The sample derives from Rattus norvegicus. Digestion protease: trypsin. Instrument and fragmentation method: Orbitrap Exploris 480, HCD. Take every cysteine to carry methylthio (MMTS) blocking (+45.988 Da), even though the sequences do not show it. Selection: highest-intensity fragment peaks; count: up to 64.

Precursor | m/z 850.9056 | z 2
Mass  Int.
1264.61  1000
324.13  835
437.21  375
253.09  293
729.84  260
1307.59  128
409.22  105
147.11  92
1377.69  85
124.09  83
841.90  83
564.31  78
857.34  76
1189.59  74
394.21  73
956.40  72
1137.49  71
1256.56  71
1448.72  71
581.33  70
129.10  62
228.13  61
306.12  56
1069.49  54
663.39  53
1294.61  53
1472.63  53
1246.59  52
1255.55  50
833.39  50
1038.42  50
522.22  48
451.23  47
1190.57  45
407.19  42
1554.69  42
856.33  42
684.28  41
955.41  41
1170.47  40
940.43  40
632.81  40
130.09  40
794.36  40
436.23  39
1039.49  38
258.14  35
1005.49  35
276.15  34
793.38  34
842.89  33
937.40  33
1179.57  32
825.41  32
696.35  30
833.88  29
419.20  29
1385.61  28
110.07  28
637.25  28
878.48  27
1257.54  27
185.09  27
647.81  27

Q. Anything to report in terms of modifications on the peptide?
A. None to report.

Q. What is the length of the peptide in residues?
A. A total of 15 residues.

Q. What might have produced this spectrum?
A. DHAIPQVDEDLGTYK (prob. 90%)

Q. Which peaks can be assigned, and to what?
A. H immonium (110.07); y1-H2O (129.10); y1-NH3 (130.09); y1 (147.11); internal-QV (228.13); b2 (253.09); b3-H2O (306.12); b3 (324.13); a4 (409.22); b4-H2O (419.20); b4 (437.21); y5 (581.33); y11++ (632.81); internal-PQVDED (684.28); y6 (696.35); precursor-H2O++ (841.90); y8 (940.43); y9 (1039.49); y11-H2O (1246.59); y11 (1264.61); y12 (1377.69); y13 (1448.72)